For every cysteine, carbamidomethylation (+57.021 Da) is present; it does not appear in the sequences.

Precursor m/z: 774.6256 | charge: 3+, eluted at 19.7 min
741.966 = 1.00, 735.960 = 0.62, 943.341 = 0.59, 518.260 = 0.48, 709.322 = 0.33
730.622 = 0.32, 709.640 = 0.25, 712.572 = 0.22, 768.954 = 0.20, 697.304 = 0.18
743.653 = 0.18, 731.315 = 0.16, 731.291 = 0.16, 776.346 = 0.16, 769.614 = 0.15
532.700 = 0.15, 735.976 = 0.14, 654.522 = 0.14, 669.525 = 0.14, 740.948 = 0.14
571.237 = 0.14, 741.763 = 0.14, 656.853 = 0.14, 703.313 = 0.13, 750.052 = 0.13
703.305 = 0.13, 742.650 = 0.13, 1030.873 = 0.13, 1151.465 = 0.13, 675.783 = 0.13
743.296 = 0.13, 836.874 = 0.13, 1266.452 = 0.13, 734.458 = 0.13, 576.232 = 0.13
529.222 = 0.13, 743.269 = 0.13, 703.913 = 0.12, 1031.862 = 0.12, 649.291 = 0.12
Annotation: y4 = 518.260; y6 = 776.346; y7 = 943.341; b10 = 1266.452; parent-H3PO4³⁺ = 741.966; parent-NH3³⁺ = 768.954
Suggested sequence: ET[Phospho]QTHENMSQLS[Phospho]EEEQNK
Confidence: 20%
Alternatives: ETQT[Phospho]HENMSQLS[Phospho]EEEQNK, probability 20%; ETQTHENMS[Phospho]QLS[Phospho]EEEQNK, probability 15%
Too few site-determining ions to place the modification firmly.

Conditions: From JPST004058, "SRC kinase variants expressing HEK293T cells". The sample is from Homo sapiens. Sample details: strain: HEK293T; material: cell lysate; extract: TiO2 phosphopeptide enrichment. For digestion, trypsin was used.